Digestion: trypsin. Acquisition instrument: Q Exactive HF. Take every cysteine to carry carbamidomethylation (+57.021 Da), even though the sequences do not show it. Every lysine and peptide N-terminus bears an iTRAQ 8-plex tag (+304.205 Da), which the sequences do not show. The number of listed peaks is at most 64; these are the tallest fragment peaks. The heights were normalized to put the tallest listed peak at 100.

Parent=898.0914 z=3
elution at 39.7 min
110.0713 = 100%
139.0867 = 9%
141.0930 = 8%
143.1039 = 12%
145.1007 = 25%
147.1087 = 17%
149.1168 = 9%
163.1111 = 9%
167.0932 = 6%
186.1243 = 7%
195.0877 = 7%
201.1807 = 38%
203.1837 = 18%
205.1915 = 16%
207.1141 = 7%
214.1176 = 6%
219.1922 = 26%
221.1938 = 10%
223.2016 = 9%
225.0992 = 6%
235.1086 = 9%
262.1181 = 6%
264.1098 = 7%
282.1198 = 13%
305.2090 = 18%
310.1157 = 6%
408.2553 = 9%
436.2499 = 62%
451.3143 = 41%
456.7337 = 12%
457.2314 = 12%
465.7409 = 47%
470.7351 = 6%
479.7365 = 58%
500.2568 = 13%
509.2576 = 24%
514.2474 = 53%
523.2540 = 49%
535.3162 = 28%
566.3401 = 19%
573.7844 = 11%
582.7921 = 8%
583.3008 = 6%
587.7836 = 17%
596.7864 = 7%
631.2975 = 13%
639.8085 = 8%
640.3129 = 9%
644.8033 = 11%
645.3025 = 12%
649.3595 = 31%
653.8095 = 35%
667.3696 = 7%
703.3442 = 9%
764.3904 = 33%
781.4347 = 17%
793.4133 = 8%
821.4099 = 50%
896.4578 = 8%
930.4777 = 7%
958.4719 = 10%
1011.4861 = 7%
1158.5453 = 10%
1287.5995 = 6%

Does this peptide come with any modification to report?
Yes, namely deamidation on N4.

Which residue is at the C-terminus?
Lysine, symbol K.

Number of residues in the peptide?
18 amino acid residues.

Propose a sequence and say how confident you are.
MVNN[Deamidated]GHSFNVEFDDSQDK (prob. 99%)

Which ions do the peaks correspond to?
{"451.3143": "y(1)+", "566.3401": "y(2)+", "781.4347": "y(4)+", "896.4578": "y(5)+", "1011.4861": "y(6)+", "1158.5453": "y(7)+", "1287.5995": "y(8)+", "436.2499": "b(1)+", "535.3162": "b(2)+", "649.3595": "b(3)+", "764.3904": "b(4)+", "821.4099": "b(5)+", "958.4719": "b(6)+", "479.7365": "b(6)++", "523.2540": "b(7)++", "596.7864": "b(8)++", "653.8095": "b(9)++", "703.3442": "b(10)++", "470.7351": "b(6)-H2O++", "514.2474": "b(7)-H2O++", "587.7836": "b(8)-H2O++", "644.8033": "b(9)-H2O++", "645.3025": "b(9)-NH3++", "408.2553": "a(1)+", "793.4133": "a(5)+", "930.4777": "a(6)+", "167.0932": "int GH-CO", "186.1243": "int VN-CO", "195.0877": "int GH", "207.1141": "int SF-CO", "214.1176": "int VN", "225.0992": "int HS", "235.1086": "int SF", "262.1181": "int FN", "264.1098": "int GHS-H2O", "282.1198": "int GHS", "310.1157": "int N[Deamidated]GH", "110.0713": "imm(H)", "305.2090": "cleaved tag"}

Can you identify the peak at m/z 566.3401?
Peak m/z 566.3401 -> y(2)+: the last 2 residues (DK), charge 1+.

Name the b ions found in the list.
b1, b2, b3, b4, b5, b6, b7, b8, b9 and b10.

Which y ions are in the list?
y1, y2, y4, y5, y6, y7 and y8.

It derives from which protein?
Carbonic anhydrase (CA2, A0A452EUD9), residues 59 to 76 (not unique: other genes encoding it, 2).